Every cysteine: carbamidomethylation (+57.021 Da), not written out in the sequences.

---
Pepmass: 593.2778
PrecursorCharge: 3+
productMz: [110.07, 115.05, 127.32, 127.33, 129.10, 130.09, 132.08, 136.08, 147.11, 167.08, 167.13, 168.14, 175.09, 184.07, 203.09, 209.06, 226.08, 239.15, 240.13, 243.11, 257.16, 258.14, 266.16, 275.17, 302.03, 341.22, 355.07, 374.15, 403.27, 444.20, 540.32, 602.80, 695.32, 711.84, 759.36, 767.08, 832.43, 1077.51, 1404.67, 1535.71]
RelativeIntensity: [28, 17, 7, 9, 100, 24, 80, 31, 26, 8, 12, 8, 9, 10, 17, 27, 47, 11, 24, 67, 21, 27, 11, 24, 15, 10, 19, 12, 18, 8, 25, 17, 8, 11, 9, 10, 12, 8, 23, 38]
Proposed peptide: NQMAEKDEYEHKQK [99%]
Theoretical neutral mass: 1776.8101 Da | Mass error: +0.8 ppm | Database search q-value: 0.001 | Precursor neutral mass: 1776.812 Da
Fragment annotation:
| m/z | ion |
|---|---|
| 110.07 | imm(H) |
| 129.10 | y1-H2O |
| 130.09 | y1-NH3 |
| 136.08 | imm(Y) |
| 147.11 | y1 |
| 175.09 | int(MA-CO) |
| 203.09 | int(MA) |
| 226.08 | b2-NH3 |
| 243.11 | b2 |
| 257.16 | y2-H2O |
| 258.14 | y2-NH3 |
| 266.16 | int(HK) |
| 275.17 | y2 |
| 374.15 | b3 |
| 403.27 | y3 |
| 540.32 | y4 |
| 602.80 | y9 2+ |
| 759.36 | y12-H2O 2+ |
| 832.43 | y6 |
| 1404.67 | y11 |
| 1535.71 | y12 |

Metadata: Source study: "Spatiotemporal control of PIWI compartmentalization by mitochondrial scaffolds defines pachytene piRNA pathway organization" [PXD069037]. The biological material was derived from Mus musculus. Testis lysates immunoprecipitated with anti-ASZ1 or rabbit IgG on Protein A agarose; SDS elution, SP3 trypsin digestion; C18 PepMap 35-min gradient; Q Exactive HF-X, top-10 HCD DDA. Enzyme used for proteolysis: trypsin. Note that fragments of known charge are reported as if singly charged.